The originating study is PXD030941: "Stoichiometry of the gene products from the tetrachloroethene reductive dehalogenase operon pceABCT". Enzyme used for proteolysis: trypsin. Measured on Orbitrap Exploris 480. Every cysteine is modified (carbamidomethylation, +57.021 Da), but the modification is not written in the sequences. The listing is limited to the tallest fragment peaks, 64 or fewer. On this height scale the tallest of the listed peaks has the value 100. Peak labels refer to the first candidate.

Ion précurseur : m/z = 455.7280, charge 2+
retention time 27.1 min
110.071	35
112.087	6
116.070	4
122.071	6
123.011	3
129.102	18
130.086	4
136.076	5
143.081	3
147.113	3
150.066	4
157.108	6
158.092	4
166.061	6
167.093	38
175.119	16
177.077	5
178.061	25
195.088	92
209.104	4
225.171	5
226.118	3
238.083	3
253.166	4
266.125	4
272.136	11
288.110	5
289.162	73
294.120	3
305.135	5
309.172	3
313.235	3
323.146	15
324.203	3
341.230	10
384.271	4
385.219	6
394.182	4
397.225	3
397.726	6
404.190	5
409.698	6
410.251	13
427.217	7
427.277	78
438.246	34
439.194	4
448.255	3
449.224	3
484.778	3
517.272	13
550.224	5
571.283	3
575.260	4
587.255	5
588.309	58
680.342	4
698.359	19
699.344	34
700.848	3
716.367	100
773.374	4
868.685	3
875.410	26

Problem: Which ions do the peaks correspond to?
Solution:
110.071 Imm-H
112.087 Imm-R-NH3
157.108 y1-H2O
158.092 y1-NH3
167.093 a2
175.119 y1
177.077 b2-H2O
195.088 b2
266.125 internal HQ
272.136 y2-NH3
289.162 y2
305.135 b3-H2O
323.146 b3
394.182 b4
404.190 y3
427.217 y7++
517.272 y4
571.283 y5-NH3
588.309 y5
698.359 y6-H2O
699.344 y6-NH3
716.367 y6

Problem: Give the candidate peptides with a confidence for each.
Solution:
- GHQALDNR - 0.99